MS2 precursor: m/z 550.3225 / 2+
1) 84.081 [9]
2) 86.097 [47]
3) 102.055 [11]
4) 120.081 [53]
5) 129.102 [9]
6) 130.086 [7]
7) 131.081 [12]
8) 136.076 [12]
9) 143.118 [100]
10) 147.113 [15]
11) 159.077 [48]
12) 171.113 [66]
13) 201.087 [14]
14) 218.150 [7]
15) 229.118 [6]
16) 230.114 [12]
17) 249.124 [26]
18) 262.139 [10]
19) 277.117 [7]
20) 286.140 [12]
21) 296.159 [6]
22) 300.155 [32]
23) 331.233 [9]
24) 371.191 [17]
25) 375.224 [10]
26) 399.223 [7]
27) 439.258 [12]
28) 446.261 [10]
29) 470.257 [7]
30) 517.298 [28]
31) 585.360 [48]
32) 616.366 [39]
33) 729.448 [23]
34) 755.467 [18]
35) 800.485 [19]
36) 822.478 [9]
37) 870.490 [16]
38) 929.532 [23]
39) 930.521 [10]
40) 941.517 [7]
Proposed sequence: AVEAIVADLAK (prob. 99%)
Mods: none
Formula: C49H86N12O16
Theoretical neutral mass: 1098.6285 Da
Error: +1.8 ppm
Matched intensity: 61%
Cleavages seen: 9 of 10
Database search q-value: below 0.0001
Precursor neutral mass: 1098.630 Da
Order not shown by the fragments: A1-V2
Fragment ions:
1) 84.081 [9] = imm(K-NH3)
2) 86.097 [47] = imm(L/I)
3) 102.055 [11] = imm(E)
4) 120.081 [53] = ?
5) 129.102 [9] = y1-H2O
6) 130.086 [7] = y1-NH3
7) 131.081 [12] = ?
8) 136.076 [12] = ?
9) 143.118 [100] = a2
10) 147.113 [15] = y1
11) 159.077 [48] = ?
12) 171.113 [66] = b2
13) 201.087 [14] = internal-EA
14) 218.150 [7] = y2
15) 229.118 [6] = internal-VE
16) 230.114 [12] = ?
17) 249.124 [26] = ?
18) 262.139 [10] = ?
19) 277.117 [7] = ?
20) 286.140 [12] = internal-VAD
21) 296.159 [6] = ?
22) 300.155 [32] = b3
23) 331.233 [9] = y3
24) 371.191 [17] = b4
25) 375.224 [10] = ?
26) 399.223 [7] = internal-IVAD
27) 439.258 [12] = ?
28) 446.261 [10] = y4
29) 470.257 [7] = ?
30) 517.298 [28] = y5
31) 585.360 [48] = ?
32) 616.366 [39] = y6
33) 729.448 [23] = y7
34) 755.467 [18] = ?
35) 800.485 [19] = y8
36) 822.478 [9] = ?
37) 870.490 [16] = ?
38) 929.532 [23] = y9
39) 930.521 [10] = ?
40) 941.517 [7] = ?
Likely also present: TGADGLPLLDK (2+, m/z 550.30): b2 159.077, b3 230.114, y2 262.139, y3 375.224, y5 585.360, y7 755.467, y8 870.490

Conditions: Origin (species): Maribacter sp. MAR_2009_72. Experimental condition: strain: MAR_2009_72 (DSM 29384); material: cells; medium: HaHa_100V with 0.3 g/L casamino acids; treatment: galactose; dose: 2 g/L; time: harvest at OD600 0.25. enzyme=trypsin. These are HCD spectra acquired on Q Exactive HF.